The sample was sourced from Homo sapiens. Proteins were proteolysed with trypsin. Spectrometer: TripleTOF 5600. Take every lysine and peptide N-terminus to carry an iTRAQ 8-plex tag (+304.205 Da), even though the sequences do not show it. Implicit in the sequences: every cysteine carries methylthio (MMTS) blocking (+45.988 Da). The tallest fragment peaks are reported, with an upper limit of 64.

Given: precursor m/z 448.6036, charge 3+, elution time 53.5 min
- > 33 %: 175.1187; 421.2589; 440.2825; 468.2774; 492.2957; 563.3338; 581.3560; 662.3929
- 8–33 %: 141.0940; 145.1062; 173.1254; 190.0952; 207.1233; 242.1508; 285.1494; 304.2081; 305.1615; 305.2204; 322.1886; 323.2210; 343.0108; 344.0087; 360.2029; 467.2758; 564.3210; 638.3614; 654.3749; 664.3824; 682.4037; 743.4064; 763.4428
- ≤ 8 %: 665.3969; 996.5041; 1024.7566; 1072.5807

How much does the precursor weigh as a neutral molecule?
The neutral mass is 1342.789 Da, from (m/z − 1.00728) × 3.

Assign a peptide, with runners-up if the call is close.
YLTVAAVFR
Probability correct: 0.99
Also possible: none in contention

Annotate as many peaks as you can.
y1	175.1187
internal VAA	242.1508
y2-NH3	305.1615
y2	322.1886
y3	421.2589
a1	440.2825
b1	468.2774
y4	492.2957
y5	563.3338
b2	581.3560
y6	662.3929
b3	682.4037
y7	763.4428

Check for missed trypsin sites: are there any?
The peptide contains none.

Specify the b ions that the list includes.
b1, b2 and b3.